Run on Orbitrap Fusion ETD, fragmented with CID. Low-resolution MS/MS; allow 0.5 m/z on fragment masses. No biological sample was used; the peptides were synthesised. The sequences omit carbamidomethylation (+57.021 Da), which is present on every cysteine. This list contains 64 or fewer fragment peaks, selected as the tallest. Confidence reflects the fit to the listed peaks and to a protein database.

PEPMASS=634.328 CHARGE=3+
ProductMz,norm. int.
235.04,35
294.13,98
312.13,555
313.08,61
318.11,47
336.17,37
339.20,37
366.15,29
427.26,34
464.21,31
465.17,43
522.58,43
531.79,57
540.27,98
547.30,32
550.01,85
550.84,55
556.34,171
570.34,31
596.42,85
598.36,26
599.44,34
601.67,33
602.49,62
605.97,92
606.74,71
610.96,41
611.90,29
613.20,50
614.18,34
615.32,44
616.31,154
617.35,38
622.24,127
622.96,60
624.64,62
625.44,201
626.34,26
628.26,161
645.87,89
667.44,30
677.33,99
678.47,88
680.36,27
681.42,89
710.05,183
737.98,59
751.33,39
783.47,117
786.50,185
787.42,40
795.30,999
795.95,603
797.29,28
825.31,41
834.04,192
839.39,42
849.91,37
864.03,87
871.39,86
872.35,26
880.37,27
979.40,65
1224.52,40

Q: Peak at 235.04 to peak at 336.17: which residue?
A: With a residue mass of 101.05, threonine (T) matches the gap of 101.13.

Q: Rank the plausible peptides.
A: AYTFKVEASNLHLDHR (confidence 99%)

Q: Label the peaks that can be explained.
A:
  235.04 b2
  294.13 y2-H2O
  312.13 y2
  318.11 b3-H2O
  336.17 b3
  339.20 y5++
  427.26 y3
  465.17 b4-H2O
  531.79 y9++
  540.27 y4
  556.34 b10++ or y14+++
  596.42 y10++
  628.26 precursor-H2O+++
  645.87 y11++
  677.33 y5
  681.42 b12++
  710.05 y12++
  737.98 b13++
  783.47 y13++
  786.50 b14-H2O++
  795.30 b14++
  834.04 y14++
  839.39 b7
  864.03 b15++
  1224.52 b11